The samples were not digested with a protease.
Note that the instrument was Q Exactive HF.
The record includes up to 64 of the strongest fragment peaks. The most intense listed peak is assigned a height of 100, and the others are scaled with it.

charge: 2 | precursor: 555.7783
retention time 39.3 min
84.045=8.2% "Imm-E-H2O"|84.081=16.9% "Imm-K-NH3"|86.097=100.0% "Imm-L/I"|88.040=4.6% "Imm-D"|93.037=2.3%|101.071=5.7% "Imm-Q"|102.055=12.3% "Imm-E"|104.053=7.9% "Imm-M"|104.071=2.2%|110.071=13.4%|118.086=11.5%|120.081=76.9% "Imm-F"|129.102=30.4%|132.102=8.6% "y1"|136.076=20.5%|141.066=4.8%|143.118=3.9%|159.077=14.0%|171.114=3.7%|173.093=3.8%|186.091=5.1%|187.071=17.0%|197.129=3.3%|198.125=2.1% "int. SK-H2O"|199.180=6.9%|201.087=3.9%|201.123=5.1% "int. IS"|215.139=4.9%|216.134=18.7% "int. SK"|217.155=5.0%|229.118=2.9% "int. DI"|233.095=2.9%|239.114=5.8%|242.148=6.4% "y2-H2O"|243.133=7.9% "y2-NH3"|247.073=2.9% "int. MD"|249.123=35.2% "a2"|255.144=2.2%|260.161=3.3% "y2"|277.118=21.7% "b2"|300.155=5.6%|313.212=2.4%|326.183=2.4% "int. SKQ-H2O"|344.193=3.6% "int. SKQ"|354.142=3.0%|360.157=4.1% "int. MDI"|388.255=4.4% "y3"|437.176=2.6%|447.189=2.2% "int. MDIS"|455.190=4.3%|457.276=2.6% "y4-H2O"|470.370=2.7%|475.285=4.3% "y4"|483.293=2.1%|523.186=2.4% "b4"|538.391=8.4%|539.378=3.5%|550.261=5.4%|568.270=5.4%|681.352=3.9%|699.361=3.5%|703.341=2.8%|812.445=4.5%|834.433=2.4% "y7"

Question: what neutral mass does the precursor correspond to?
It comes to 1109.542 Da, via (m/z − 1.00728) × 2.

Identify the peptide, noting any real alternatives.
1) FEMDISKQL (high, 99%)

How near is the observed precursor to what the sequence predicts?
The deviation from the calculated m/z of 555.7786 is -0.6 ppm.

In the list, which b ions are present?
b2 and b4.

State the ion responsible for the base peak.
m/z 86.097 represents Imm-L/I, namely the immonium ion of leucine or isoleucine.